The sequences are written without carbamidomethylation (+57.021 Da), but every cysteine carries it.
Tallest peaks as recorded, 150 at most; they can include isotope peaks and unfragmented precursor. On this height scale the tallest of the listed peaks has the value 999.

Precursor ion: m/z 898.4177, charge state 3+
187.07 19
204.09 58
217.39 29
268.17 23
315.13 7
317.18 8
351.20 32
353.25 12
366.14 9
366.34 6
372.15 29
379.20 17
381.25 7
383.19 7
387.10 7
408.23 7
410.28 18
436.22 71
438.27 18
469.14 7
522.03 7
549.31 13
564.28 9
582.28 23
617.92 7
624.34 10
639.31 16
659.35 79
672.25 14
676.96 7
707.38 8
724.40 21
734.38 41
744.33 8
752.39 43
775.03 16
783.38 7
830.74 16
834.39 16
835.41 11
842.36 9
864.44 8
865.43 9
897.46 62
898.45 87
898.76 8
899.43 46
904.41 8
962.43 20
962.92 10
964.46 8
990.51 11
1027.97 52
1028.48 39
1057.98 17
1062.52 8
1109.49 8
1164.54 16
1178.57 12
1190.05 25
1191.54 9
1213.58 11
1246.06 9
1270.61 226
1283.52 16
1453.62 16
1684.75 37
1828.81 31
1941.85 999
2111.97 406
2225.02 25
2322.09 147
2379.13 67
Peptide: GEQGPIGLP(ox)GSP(ox)GEDGPRGEDGEIGQR, 40%
Neutral mass: 2692.231 Da
Labelled peaks: 659.35 is y6, 1213.58 is y11, 1270.61 is y12, 1684.75 is y16, 1828.81 is y18, 1941.85 is y19, 1027.97 is y20^2+, 2111.97 is y21, 2225.02 is y22, 2322.09 is y23, 2379.13 is y24, 1190.05 is y24^2+, 187.07 is b2, 315.13 is b3, 372.15 is b4, 582.28 is b6, 639.31 is b7, 752.39 is b8, 865.43 is b9, 962.43 is y19-H2O^2+, 564.28 is b6-H2O, 734.38 is b8-H2O, 724.40 is a8, 268.17 is int. GPI, 381.25 is int. PIGL, 962.92 is y19-H2O^2+ 13C

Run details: Source organism: Danio rerio. The sample: material: regenerating mandible tissue. Proteins were cut into peptides with trypsin. Spectrometer: Q Exactive HF. These are deconvoluted peaks, so an ion of higher charge, the precursor included, can appear at its 1+ m/z.